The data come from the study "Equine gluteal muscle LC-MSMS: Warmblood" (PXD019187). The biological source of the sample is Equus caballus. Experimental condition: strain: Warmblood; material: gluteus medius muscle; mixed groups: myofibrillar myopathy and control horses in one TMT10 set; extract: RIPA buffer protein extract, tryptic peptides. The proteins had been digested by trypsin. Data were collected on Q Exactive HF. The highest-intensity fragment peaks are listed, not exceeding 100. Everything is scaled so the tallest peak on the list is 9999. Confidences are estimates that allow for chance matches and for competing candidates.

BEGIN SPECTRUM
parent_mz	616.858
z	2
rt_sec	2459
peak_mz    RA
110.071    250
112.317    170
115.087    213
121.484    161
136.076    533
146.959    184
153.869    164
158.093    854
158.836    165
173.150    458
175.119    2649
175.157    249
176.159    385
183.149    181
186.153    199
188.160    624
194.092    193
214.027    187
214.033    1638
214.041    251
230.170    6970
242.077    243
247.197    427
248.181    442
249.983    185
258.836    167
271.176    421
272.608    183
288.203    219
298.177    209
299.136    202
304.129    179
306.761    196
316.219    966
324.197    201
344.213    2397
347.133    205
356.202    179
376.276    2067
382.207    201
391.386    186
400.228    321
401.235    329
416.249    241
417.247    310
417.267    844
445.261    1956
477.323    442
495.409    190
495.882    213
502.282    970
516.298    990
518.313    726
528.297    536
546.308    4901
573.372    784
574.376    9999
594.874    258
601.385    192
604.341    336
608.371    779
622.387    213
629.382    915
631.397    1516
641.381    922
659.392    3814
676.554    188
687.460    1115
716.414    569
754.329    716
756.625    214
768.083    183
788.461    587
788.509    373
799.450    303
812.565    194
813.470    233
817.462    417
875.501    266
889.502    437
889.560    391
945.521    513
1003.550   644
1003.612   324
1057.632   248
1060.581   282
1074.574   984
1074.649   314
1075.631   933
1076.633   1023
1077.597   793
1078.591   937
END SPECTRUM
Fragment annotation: {"y1 +R": 175.119, "y2 +L": 288.203, "y5 +STQ": 604.341, "y7 +AL": 788.461, "y8 +T": 889.502, "b1 +[TMT6plex]-N": 344.213, "b2 +T": 445.261, "b3 +A": 516.298, "b4 +L": 629.382, "b5 +S": 716.414, "b6 +T": 817.462, "b7 +Q": 945.521, "y1-NH3": 158.093, "y2-NH3": 271.176, "b6-H2O": 799.450, "a1": 316.219, "a2": 417.267, "a4": 601.385, "intact tag": 230.170}
Potential peptides:
1. [TMT6plex]-NTALSTQLR | 99%
PTMs: a TMT 6/10/11-plex tag on the N-terminus
Explained intensity: 31%
Backbone bonds with an ion: 8 of 8
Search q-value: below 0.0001
Protein match: Glutamine--tRNA ligase (QARS1, F6WN90)
Taxon: Equus caballus
Observed mass: 1231.701 Da
Likely interfering peptide: [TMT6plex]-NTTIPTK[TMT6plex]/2 at m/z 616.88, with y1 376.276, y2 477.323, b3 546.308, y3 574.376, b4 659.392, y4 687.460, y5 788.509, y6 889.560